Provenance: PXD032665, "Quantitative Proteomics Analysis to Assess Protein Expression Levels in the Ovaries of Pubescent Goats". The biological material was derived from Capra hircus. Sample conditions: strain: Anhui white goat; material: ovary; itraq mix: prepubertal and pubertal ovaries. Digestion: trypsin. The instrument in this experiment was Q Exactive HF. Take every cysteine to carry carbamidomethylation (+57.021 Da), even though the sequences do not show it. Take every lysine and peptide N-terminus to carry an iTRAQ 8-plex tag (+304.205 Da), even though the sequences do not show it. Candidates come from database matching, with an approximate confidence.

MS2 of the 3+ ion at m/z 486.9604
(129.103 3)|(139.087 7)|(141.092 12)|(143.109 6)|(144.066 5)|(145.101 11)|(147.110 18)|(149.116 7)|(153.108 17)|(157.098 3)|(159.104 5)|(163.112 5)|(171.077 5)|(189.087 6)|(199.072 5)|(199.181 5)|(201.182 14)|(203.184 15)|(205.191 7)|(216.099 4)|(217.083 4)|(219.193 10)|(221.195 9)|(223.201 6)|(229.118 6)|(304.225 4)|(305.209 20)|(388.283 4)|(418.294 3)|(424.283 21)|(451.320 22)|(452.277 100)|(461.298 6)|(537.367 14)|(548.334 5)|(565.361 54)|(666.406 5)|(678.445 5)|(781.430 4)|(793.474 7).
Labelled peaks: 451.320 [y1] | 666.406 [y3] | 781.430 [y4] | 452.277 [b1] | 565.361 [b2] | 678.445 [b3] | 793.474 [b4] | 424.283 [a1] | 537.367 [a2] | 229.118 [int(ID)] | 305.209 [tag ion]
Possible sequences:
  FIIDNTK (confidence 0.65)
  FLLDTNK (confidence 0.10)
  anything else (confidence 0.25)
The evidence is split between these peptides.
Neutral mass: 1457.859 Da